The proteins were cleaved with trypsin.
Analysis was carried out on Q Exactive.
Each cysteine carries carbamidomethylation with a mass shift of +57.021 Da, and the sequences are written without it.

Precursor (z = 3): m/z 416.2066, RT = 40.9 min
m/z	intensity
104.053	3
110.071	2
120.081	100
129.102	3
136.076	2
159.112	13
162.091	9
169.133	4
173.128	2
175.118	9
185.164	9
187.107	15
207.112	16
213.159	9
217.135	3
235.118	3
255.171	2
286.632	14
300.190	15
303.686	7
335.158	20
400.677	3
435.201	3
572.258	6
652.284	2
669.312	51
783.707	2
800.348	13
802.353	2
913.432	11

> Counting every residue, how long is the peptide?
Number of residues: 10.

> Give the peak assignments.
- immonium M, 104.053
- immonium H, 110.071
- immonium F, 120.081
- int(SV-CO), 159.112
- y1, 175.118
- int(VL-CO), 185.164
- int(SV), 187.107
- a2, 207.112
- int(VL), 213.159
- int(PH), 235.118
- y4²⁺, 286.632
- int(SVL), 300.190
- y5²⁺, 335.158
- y6²⁺, 400.677
- y3, 435.201
- y4, 572.258
- y5-NH3, 652.284
- y5, 669.312
- y6, 800.348
- y7, 913.432

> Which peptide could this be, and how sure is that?
FSVLMPHMER
Assignment confidence: 99%